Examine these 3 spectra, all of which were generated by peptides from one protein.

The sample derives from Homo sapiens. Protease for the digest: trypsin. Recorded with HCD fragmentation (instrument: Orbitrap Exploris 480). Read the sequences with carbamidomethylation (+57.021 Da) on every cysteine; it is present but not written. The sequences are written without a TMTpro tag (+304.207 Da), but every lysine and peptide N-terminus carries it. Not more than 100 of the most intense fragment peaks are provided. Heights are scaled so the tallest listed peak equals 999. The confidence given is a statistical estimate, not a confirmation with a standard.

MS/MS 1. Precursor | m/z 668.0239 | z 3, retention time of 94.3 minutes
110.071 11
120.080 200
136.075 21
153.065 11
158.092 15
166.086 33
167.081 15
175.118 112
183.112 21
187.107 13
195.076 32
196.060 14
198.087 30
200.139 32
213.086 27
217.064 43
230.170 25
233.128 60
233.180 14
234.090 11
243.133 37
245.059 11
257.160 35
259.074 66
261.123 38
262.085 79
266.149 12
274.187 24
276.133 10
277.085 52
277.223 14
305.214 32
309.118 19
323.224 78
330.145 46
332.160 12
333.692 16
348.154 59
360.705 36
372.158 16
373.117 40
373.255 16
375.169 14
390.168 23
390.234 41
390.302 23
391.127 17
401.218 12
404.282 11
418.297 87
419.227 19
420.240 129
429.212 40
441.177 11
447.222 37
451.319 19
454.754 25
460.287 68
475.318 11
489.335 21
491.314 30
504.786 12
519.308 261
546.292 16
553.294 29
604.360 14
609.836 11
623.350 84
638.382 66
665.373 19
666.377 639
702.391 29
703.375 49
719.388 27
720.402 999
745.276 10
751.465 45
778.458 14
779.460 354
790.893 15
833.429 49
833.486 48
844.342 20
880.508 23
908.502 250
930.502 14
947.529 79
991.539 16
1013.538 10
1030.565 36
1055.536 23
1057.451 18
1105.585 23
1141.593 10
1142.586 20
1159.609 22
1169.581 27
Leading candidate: DVFLEM[+15.9949]NIPYSVVR (99%)
Fragment matches: 120.08 imm F | 136.08 imm Y | 158.09 y1-NH3+ | 175.12 y1+ | 187.11 int. SV | 233.13 int. PY-CO | 234.09 int. M[+15.9949]N-CO | 243.13 int. LE | 257.16 y2-NH3+ | 259.07 int. EM[+15.9949]-H2O | 261.12 int. PY | 262.09 int. M[+15.9949]N | 274.19 y2+ | 277.09 int. EM[+15.9949] | 305.21 intact tag | 330.15 int. PYS-H2O | 348.15 int. PYS | 360.71 y6++ | 372.16 int. LEM[+15.9949]-H2O | 373.12 int. EM[+15.9949]N-H2O | 373.26 y3+ | 375.17 int. M[+15.9949]NI | 390.17 int. LEM[+15.9949] | 391.13 int. EM[+15.9949]N | 420.24 b1+ | 447.22 int. PYSV | 460.29 y4+ | 491.31 a2+ | 519.31 b2+ | 546.29 int. PYSVV | 623.35 y5+ | 638.38 a3+ | 666.38 b3+ | 702.39 y6-H2O+ | 703.38 y6-NH3+ | 720.40 y6+ | 751.47 a4+ | 779.46 b4+ | 833.49 y7+ | 880.51 a5+ | 908.50 b5+ | 930.50 y8-NH3+ | 947.53 y8+ | 991.54 b6-CH4SO+ | 1030.57 y9-CH4SO+ | 1055.54 b6+ | 1105.59 b7-CH4SO+ | 1141.59 a7+ | 1159.61 y10-CH4SO+ | 1169.58 b7+

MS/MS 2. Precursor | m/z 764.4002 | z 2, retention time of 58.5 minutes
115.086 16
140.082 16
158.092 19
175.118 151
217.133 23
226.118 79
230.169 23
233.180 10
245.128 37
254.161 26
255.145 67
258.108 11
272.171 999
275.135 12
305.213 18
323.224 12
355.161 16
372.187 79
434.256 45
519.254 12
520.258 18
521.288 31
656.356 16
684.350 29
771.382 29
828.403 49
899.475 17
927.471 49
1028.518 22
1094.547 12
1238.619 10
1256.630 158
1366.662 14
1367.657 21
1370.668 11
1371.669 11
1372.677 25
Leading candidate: ESYSGVTLDPR (99%)
Fragment matches: 158.09 y1-NH3+ | 175.12 y1+ | 254.16 y2-H2O+ | 255.15 y2-NH3+ | 272.17 y2+ | 305.21 intact tag | 434.26 b1+ | 521.29 b2+ | 656.36 a3+ | 684.35 b3+ | 771.38 b4+ | 828.40 b5+ | 899.48 a6+ | 927.47 b6+ | 1028.52 b7+ | 1094.55 y10+ | 1238.62 b9-H2O+ | 1256.63 b9+

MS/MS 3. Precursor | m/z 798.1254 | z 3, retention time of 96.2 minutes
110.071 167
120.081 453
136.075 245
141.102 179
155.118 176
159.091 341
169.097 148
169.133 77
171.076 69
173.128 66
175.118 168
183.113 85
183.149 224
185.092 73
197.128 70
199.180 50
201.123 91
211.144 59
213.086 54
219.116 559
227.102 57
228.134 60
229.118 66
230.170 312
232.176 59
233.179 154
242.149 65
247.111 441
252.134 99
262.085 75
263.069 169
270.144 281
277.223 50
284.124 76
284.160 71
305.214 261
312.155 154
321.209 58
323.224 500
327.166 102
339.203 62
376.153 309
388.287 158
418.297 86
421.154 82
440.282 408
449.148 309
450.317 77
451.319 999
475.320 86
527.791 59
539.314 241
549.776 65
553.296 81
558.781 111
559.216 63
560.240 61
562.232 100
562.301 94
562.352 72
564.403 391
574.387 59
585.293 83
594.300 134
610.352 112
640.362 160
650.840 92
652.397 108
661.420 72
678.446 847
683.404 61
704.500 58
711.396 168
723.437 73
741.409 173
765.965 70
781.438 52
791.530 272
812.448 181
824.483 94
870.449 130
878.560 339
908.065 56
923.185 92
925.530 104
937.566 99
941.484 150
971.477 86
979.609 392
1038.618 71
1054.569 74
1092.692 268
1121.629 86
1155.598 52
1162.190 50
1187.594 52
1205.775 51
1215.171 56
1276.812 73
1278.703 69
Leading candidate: M[+15.9949]VETTAYALLTSLNLK (99%)
Fragment matches: 136.08 imm Y | 305.21 intact tag | 451.32 y1+ | 564.40 y2+ | 661.42 y3-NH3+ | 678.45 y3+ | 791.53 y4+ | 878.56 y5+ | 979.61 y6+ | 1092.69 y7+ | 1187.59 b8+ | 1205.78 y8+ | 1276.81 y9+

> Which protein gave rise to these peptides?
Complement C5 (C5, P01031).